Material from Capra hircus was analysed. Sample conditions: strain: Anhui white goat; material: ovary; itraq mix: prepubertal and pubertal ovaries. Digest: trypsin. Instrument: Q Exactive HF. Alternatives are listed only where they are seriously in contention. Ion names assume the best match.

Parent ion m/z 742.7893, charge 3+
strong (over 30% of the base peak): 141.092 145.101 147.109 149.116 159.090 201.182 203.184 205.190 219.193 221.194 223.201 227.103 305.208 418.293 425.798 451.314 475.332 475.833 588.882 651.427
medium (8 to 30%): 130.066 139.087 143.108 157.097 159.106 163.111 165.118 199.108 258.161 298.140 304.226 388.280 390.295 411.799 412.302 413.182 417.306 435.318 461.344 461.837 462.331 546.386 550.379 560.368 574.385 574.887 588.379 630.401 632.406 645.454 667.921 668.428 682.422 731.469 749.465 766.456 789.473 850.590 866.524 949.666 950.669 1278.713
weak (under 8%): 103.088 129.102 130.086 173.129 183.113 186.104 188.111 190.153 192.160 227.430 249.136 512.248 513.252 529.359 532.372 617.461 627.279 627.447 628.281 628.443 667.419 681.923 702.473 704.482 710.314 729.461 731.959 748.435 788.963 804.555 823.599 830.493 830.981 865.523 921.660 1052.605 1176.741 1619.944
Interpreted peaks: 159.090: imm(W) | 305.208: whole tag | 390.295: a1 | 418.293: b1 | 425.798: b2++ | 451.314: y1 | 475.332: b3++ | 512.248: VPEW internal | 532.372: y2-H2O | 550.379: y2 | 588.379: b5++ | 651.427: y3 | 766.456: y4 | 850.590: b2 | 865.523: y5 | 921.660: a3 | 949.666: b3
Putative peptide: (+304.21)-LK(+304.21)VPEWVDTVK(+304.21)
Posterior probability: 99%
Lower-ranked matches: none found
Theoretical neutral mass: 2225.3552 Da | Observed mass: 2225.346 Da